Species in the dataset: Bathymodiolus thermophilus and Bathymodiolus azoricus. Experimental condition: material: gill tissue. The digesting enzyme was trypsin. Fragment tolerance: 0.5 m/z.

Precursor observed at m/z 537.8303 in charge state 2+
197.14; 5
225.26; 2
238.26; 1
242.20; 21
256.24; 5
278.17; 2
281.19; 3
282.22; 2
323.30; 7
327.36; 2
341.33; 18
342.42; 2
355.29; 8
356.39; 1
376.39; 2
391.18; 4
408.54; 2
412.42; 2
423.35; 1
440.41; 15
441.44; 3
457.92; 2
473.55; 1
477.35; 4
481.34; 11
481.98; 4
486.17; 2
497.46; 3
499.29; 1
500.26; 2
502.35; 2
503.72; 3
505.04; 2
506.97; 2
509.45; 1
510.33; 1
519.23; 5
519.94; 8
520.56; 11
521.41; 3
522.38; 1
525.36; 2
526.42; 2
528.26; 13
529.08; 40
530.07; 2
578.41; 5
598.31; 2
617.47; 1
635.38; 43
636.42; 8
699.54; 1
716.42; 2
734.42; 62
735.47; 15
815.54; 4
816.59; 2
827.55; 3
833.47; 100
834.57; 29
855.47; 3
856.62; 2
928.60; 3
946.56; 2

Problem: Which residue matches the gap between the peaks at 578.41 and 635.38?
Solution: gap=56.97; residue=glycine (G); residue mass=57.02

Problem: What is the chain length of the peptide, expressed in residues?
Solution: Its length is 11 residues.

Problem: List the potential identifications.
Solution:
1. LKVVGTTGATK [99%]

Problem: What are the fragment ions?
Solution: 833.47 is y9; 734.42 is y8; 635.38 is y7; 529.08 is parent-H2O++; 834.57 is y9 isotope; 242.20 is b2; 341.33 is b3; 440.41 is b4; 735.47 is y8 isotope; 481.34 is y10++; 636.42 is y7 isotope; 323.30 is b3-H2O; 578.41 is y6; 477.35 is y5; 815.54 is y9-H2O; 441.44 is b4 isotope; 827.55 is b9; 928.60 is b10; 497.46 is b5; 716.42 is y8-H2O; 598.31 is b6

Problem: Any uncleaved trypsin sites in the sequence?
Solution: Number missed: 1, directly after K2.

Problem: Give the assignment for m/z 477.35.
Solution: m/z: 477.35 | Ion: y5 | Description: the last 5 residues (TGATK), charge 1+

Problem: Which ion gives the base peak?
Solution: The peak at m/z 833.47 comes from y9, that is, the last 9 residues (VVGTTGATK), charge 1+.